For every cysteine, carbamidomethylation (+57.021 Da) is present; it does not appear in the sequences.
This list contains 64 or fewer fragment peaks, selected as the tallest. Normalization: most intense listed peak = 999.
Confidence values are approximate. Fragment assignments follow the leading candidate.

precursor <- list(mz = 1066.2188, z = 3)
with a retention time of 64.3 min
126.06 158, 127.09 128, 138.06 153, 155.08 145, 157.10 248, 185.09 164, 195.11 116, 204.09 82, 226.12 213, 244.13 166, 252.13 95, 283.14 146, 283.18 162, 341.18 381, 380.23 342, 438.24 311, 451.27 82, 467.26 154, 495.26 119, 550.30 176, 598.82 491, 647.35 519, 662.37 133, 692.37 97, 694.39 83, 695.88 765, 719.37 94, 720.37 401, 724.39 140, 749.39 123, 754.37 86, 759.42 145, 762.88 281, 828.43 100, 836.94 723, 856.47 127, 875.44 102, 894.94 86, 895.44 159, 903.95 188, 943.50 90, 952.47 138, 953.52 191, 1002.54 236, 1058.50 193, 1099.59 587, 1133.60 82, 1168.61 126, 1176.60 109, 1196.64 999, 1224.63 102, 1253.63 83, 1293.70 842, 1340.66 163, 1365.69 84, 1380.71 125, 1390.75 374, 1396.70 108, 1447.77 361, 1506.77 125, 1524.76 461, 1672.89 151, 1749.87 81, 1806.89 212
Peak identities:
| m/z | ion |
|---|---|
| 244.13 | y2+ +PQ |
| 341.18 | y3+ +P |
| 438.24 | y4+ +P |
| 495.26 | y5+ +G |
| 720.37 | y7+ +PQ |
| 1002.54 | y10+ +PGK |
| 1099.59 | y11+ +P |
| 550.30 | y11++ |
| 1196.64 | y12+ +P |
| 598.82 | y12++ |
| 1293.70 | y13+ +P |
| 647.35 | y13++ |
| 1390.75 | y14+ +P |
| 695.88 | y14++ |
| 1447.77 | y15+ +G |
| 724.39 | y15++ |
| 1672.89 | y17+ +PQ |
| 836.94 | y17++ |
| 1224.63 | y25++ |
| 1365.69 | y28++ +PQG |
| 1506.77 | y31++ +PGK |
| 185.09 | b2+ +SP |
| 467.26 | b5+ +PGK |
| 692.37 | b7+ +PQ |
| 749.39 | b8+ +G |
| 943.50 | b10+ +PP |
| 1168.61 | b12+ +PQ |
| 1396.70 | b15+ +GGN |
| 1524.76 | b16+ +Q |
| 762.88 | b16++ |
| 1749.87 | b18+ +PQ |
| 875.44 | b18++ |
| 1806.89 | b19+ +G |
| 903.95 | b19++ |
| 952.47 | b20++ +P |
| 226.12 | y2-H2O+ |
| 828.43 | b9-H2O+ |
| 754.37 | b16-NH3++ |
| 894.94 | b19-H2O++ |
| 895.44 | b19-NH3++ |
| 157.10 | a2+ |
| 127.09 | internal-PG-CO |
| 155.08 | internal-PG |
| 195.11 | internal-PP |
| 252.13 | internal-PPG |
| 283.14 | internal-PQG |
| 283.18 | internal-PGK |
| 380.23 | internal-PPGK |
Candidate: SPPGKPQGPPPQGGNQPQGPPPPPGKPQGPPPQ
Confidence: 0.99
Modifications: none
Calculated monoisotopic mass: 3195.6214 Da
Explained intensity: 86%
Measured neutral mass: 3195.635 Da

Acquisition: Sample: Homo sapiens. Conditions of this sample: material: stimulated saliva; extract: LysC and trypsin digest; method: nano-LC C18 reversed phase, Q Exactive HF, top12 DDA HCD. The experiment used HCD for fragmentation.